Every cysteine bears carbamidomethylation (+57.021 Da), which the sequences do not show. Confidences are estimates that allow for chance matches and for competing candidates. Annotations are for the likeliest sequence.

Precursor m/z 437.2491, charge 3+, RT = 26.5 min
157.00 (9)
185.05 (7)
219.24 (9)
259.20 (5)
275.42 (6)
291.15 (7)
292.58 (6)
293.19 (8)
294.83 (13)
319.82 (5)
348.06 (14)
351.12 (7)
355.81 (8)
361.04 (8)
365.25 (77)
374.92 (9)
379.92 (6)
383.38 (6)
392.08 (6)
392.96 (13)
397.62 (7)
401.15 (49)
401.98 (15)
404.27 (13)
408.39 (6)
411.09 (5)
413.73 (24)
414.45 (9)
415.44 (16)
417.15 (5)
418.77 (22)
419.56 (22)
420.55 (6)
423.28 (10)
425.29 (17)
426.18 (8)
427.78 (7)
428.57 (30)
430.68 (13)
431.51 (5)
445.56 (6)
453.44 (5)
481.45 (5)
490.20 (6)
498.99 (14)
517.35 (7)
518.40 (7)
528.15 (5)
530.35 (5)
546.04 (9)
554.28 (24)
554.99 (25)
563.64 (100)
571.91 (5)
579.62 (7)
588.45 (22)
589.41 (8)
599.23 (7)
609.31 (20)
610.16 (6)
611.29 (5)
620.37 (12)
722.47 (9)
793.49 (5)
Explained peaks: y3 (404.27) | y4 (517.35) | y5 (588.45) | y5++ (294.83) | y8++ (430.68) | y9++ (498.99) | y10++ (563.64) | y11+++ (413.73) | b2 (185.05) | b6 (609.31) | b7 (722.47) | b8 (793.49) | a4 (423.28) | y5 isotope (589.41) | b6 isotope (610.16)
Sequence: ALEHSALAINHK[Label:13C(6)]
Confidence in the match: almost certain
PTMs: a heavy SILAC label on K12
Elemental formula: C51[13C]6H94N18O17
Explained intensity: 32%

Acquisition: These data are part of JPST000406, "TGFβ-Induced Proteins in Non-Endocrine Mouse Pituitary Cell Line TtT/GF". The origin of the sample is Mus musculus. The sample: strain: TtT/GF; material: cultured cells; silac mix: vehicle (light) and SB431542 TGFβ receptor I inhibitor (heavy); fraction: fraction 20. Cleavage enzyme: trypsin. These spectra were measured on LTQ Orbitrap. MS2 resolution: low (0.5 m/z tolerance).